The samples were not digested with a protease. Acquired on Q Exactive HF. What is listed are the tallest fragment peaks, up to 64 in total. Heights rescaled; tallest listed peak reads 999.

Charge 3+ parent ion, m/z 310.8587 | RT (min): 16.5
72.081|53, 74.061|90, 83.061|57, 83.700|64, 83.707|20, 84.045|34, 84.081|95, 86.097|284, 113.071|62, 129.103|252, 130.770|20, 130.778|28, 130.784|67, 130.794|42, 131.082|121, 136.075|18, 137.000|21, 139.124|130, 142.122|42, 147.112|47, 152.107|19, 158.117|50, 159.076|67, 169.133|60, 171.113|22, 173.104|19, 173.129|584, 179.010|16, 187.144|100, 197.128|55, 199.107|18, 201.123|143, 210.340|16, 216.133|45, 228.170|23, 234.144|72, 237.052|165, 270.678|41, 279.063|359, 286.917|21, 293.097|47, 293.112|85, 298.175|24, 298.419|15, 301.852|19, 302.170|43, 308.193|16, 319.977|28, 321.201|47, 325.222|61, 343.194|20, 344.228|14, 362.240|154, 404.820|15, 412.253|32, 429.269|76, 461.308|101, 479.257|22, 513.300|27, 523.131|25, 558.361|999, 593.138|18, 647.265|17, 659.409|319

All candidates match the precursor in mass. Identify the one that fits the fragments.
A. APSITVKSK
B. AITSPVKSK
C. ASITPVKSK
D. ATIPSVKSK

Candidate C. Compare the matched b and y ions: 5 for A, 6 for B, 8 for C and 5 for D.

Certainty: secure, 99%
Ions assigned: 72.081 V immonium; 74.061 y1++; 84.081 K-NH3 immonium; 86.097 L/I immonium; 129.103 y1-H2O; 131.082 a2; 147.112 y1; 159.076 b2; 169.133 internal PV-CO; 171.113 internal TP-CO; 173.129 internal SI-CO; 197.128 internal PV; 199.107 internal TP; 201.123 internal SI; 216.133 y2-H2O; 228.170 internal VK; 234.144 y2; 270.678 y5-H2O++; 298.175 internal TPV; 302.170 internal SIT; 321.201 y6-H2O++; 325.222 internal PVK; 344.228 y3-H2O; 362.240 y3; 412.253 internal PVKS; 461.308 y4; 558.361 y5; 659.409 y6